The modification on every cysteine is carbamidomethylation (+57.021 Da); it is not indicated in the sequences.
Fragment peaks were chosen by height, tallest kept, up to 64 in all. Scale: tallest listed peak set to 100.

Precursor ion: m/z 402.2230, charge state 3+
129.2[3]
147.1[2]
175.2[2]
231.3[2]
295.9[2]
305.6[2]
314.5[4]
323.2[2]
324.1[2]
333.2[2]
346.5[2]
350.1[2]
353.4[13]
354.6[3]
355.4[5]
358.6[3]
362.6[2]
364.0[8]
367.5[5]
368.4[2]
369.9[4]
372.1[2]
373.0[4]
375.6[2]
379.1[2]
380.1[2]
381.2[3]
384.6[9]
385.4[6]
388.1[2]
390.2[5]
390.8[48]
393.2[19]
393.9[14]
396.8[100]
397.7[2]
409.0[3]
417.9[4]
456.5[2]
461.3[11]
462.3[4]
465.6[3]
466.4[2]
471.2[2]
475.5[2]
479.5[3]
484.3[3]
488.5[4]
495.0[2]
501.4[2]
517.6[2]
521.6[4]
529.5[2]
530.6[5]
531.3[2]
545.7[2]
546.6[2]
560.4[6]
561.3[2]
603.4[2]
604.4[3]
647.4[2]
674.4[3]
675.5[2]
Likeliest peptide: TKLQSSVQEGK
Assignment confidence: very strong, 99%
Modified residues: none
Calculated monoisotopic mass: 1203.6459 Da
Precursor mass error: +1.0 ppm
Intensity explained: 7%
Cleavages seen: 4 of 10
Measured neutral mass: 1203.647 Da
Residues the ladder does not order: T1-Q4, Q8-E9, G10-K11
Ions assigned:
y4 461.3
y4 13C 462.3
b4 471.2
b9^2+ 501.4
y5 560.4
y5 13C 561.3

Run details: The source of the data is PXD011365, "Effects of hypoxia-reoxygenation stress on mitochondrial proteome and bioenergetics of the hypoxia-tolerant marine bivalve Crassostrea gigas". The specimen is from Magallana gigas. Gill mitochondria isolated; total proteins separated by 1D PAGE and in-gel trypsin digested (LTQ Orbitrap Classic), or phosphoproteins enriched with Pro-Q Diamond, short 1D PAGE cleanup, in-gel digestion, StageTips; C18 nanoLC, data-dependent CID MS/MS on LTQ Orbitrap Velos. The sample: material: gill mitochondria; extract: phosphoprotein-enriched mitochondrial proteins. Protease: trypsin. Fragments were measured at unit resolution, so match them within 0.5 m/z.